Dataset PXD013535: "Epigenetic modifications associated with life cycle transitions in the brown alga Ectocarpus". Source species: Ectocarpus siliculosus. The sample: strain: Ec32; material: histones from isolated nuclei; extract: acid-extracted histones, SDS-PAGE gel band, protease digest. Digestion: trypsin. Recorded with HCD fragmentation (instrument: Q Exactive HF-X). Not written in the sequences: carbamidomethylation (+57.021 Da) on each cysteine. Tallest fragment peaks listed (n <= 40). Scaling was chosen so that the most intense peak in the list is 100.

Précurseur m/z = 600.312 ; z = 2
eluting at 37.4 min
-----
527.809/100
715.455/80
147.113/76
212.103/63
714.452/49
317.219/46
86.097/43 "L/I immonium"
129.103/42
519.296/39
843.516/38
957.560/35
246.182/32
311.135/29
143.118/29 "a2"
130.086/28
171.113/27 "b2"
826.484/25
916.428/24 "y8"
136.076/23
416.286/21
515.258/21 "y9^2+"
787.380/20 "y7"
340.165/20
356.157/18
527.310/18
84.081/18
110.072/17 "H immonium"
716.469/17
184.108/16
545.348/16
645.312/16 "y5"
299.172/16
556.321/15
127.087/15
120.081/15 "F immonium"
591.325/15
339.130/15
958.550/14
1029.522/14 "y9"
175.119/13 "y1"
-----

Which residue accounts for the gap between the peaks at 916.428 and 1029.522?
Between the peaks lies a gap of 113.094, matching leucine or isoleucine (L/I), for which the residue mass is 113.084.

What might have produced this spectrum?
AVIEAAHEFGR
How sure: very strong, 99%
Next best: n/a

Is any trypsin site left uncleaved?
There are none.

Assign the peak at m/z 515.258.
m/z: 515.258 | Ion: y9^2+ | Description: the last 9 residues (IEAAHEFGR), charge 2+

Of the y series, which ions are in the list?
y1, y5, y7, y8 and y9.

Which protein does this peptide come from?
proton-translocating NAD(P)(+) transhydrogenase (Esi_0072_0041, D8LSE0), residues 117 to 127.